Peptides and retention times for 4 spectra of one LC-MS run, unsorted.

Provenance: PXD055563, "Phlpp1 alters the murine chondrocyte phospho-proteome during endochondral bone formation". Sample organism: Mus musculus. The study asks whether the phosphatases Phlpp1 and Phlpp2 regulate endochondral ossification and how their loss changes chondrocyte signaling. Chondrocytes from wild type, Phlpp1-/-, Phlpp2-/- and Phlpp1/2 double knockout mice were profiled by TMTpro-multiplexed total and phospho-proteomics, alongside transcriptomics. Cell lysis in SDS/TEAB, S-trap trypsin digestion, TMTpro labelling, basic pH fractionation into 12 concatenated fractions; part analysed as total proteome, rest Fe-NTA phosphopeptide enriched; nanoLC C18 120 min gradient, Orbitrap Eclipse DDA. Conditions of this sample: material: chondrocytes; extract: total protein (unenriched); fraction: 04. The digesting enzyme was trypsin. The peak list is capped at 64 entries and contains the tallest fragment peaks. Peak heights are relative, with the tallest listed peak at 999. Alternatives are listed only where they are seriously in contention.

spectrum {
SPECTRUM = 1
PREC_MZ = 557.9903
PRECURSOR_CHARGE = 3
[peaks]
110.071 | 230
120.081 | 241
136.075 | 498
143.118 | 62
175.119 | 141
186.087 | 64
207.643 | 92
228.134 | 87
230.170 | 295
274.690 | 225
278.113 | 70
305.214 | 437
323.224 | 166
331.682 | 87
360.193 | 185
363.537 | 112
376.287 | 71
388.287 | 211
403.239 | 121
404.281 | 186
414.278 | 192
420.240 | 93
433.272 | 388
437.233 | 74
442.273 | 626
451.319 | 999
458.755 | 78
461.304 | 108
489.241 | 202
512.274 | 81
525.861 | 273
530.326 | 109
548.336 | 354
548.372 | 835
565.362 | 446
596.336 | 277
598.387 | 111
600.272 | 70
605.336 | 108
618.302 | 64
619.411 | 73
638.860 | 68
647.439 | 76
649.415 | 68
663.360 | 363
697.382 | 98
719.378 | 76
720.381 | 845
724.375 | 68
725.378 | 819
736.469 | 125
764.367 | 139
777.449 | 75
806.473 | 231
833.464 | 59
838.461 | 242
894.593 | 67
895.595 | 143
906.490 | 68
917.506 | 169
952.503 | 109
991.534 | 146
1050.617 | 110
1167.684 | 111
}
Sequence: (tmtpro)-QYEINATPK(tmtpro)
Match probability: 0.99
Peak assignments: {"y(1)+": 451.319, "y(2)+": 548.372, "b(3)+": 725.378, "imm Y": 136.075, "whole tag": 305.214, "b(1)+": 433.272, "b(2)+": 596.336, "b(4)+": 838.461, "y(2)++": 274.690, "b(5)+": 952.503, "a(3)+": 697.382, "y(3)+": 649.415}
Eluted at 62.2 min

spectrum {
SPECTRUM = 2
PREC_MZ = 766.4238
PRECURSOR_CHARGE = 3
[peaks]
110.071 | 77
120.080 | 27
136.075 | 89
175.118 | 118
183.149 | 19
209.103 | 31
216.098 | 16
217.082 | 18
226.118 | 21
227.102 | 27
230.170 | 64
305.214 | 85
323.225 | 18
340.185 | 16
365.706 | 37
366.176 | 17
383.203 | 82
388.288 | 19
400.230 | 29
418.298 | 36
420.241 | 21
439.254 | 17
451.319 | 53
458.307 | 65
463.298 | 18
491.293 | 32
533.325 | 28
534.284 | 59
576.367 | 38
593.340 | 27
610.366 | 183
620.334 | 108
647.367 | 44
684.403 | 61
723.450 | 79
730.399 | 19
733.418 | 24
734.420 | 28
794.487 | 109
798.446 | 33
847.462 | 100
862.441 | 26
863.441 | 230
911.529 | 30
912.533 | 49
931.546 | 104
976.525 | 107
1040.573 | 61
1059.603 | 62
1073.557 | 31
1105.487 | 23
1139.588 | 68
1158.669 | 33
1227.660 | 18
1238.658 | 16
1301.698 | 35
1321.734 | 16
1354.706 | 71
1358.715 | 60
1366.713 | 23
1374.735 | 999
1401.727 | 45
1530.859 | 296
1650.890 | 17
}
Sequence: (tmtpro)-DNLTDLYVQHAIPLPQR
Match probability: 0.99
Peak assignments: {"b(5)+": 863.441, "y(5)+": 610.366, "y(1)+": 175.118, "y(7)+": 794.487, "b(6)+": 976.525, "y(8)+": 931.546, "imm Y": 136.075, "whole tag": 305.214, "y(3)-NH3+": 383.203, "y(6)+": 723.450, "imm H": 110.071, "b(7)+": 1139.588, "y(9)+": 1059.603, "b(2)+": 534.284, "b(3)+": 647.367, "y(10)+": 1158.669, "y(3)+": 400.230, "y(5)-NH3+": 593.340, "b(9)+": 1366.713, "b(1)+": 420.241, "b(4)-H2O+": 730.399, "y(14)+": 1650.890, "b(8)+": 1238.658, "y(11)+": 1321.734}
Likely also present: (tmtpro)-WELNPEIVAR (2+, m/z 765.93): y(4)+ 458.307, b(2)+ 620.334, y(6)+ 684.403, b(3)+ 733.418, y(7)+ 798.446, b(4)+ 847.462, y(8)+ 911.529, y(9)+ 1040.573, b(6)+ 1073.557
Eluted at 94.8 min

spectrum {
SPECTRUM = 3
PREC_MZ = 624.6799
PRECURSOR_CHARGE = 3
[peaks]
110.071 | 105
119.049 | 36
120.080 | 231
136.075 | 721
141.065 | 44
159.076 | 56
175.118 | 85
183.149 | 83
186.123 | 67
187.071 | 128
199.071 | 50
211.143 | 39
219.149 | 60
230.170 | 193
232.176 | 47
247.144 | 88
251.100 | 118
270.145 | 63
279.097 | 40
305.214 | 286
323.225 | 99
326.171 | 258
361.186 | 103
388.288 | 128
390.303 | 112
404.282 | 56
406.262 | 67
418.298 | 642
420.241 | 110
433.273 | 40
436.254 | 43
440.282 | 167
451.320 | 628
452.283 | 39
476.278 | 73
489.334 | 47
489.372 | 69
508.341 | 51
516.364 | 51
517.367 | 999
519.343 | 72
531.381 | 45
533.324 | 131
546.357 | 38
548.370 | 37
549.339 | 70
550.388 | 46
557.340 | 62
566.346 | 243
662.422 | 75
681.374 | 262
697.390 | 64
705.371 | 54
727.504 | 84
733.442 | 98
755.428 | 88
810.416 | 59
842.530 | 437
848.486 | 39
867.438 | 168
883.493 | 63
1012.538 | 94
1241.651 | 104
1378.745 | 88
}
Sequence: (tmtpro)-LVPLDYGEDDK(tmtpro)
Match probability: 0.99
Peak assignments: {"b(2)+": 517.367, "imm Y": 136.075, "b(1)+": 418.298, "y(1)+": 451.320, "b(5)+": 842.530, "whole tag": 305.214, "y(3)+": 681.374, "internal-PLD": 326.171, "y(2)+": 566.346, "y(5)+": 867.438, "internal-GE": 187.071, "internal-DY-CO": 251.100, "a(1)+": 390.303, "b(4)+": 727.504, "internal-PL-CO": 183.149, "a(2)+": 489.372, "y(4)+": 810.416, "internal-GE-CO": 159.076, "internal-DY": 279.097, "internal-PL": 211.143}
Eluted at 92.2 min

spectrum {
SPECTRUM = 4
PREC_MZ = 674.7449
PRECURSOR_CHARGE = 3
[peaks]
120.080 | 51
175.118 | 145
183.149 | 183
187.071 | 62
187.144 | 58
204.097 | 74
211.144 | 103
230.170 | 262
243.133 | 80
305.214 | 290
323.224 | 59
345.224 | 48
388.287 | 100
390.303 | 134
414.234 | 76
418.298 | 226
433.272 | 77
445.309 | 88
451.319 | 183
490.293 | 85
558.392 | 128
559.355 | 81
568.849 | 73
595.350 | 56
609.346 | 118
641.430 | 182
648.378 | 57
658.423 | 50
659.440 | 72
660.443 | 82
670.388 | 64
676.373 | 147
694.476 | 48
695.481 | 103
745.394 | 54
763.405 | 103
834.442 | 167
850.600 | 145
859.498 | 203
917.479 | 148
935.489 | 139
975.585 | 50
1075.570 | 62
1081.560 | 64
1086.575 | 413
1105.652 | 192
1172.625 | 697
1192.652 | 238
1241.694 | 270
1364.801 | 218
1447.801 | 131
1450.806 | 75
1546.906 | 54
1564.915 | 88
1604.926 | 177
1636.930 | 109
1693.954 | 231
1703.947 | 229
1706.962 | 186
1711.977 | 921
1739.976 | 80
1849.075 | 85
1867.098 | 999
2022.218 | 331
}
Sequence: (tmtpro)-IK(tmtpro)PSESNVTILGR
Match probability: 0.99
Peak assignments: {"y(11)+": 1172.625, "precursor+": 2022.218, "whole tag": 305.214, "b(1)+": 418.298, "b(7)+": 1364.801, "y(8)+": 859.498, "y(12)+": 1604.926, "b(2)+": 850.600, "y(1)+": 175.118, "a(1)+": 390.303, "b(9)+": 1564.915, "y(5)+": 559.355, "y(10)+": 1075.570, "b(9)-H2O+": 1546.906, "y(6)+": 658.423, "y(3)+": 345.224}
Eluted at 73.6 min